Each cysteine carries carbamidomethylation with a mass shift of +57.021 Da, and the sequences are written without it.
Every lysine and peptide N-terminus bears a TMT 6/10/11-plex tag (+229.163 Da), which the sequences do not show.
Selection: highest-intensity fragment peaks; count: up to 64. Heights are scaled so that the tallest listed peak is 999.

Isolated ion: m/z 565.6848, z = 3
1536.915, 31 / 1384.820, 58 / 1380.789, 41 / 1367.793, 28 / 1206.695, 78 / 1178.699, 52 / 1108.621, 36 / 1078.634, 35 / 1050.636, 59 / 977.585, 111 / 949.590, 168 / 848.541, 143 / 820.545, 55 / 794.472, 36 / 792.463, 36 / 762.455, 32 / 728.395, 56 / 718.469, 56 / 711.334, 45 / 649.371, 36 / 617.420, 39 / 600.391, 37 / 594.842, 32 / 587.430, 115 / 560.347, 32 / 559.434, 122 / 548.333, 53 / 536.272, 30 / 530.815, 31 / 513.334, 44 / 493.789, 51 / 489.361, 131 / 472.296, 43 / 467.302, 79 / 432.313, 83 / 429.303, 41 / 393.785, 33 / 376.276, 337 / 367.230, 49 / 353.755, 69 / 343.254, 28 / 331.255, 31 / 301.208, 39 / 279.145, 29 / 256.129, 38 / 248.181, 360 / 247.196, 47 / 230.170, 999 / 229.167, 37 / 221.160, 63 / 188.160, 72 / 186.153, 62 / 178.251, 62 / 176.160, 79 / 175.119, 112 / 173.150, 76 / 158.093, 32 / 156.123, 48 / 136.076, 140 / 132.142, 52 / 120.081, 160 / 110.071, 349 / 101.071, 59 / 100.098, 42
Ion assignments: 376.276 (y1); 489.361 (y2); 617.420 (y3); 718.469 (y4); 1108.621 (y7); 587.430 (b1); 848.541 (b3); 977.585 (b4); 1078.634 (b5); 1206.695 (b6); 600.391 (y3-17); 530.815 (b5-18^2); 594.842 (b6-18^2); 559.434 (a1); 820.545 (a3); 949.590 (a4); 1050.636 (a5); 1178.699 (a6); 101.071 (imm(Q)); 120.081 (imm(F)); 230.170 (intact tag)
Peptide call: KFNETQIK (prob. 0.99)
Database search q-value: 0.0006
Species: Homo sapiens
Order not fixed by the main ion series: F2-N3

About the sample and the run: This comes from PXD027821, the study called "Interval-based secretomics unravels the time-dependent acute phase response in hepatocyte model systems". Sample organism: Homo sapiens. Secretomes dried, processed by SP3, digested with trypsin/LysC, TMT-labelled, pooled, high-pH reversed-phase fractionated into 8 fractions; nanoLC C18 50 cm, DDA on Q Exactive Plus or Orbitrap Fusion Lumos. Recorded for this sample: material: secretome (cell culture supernatant). enzyme=trypsin.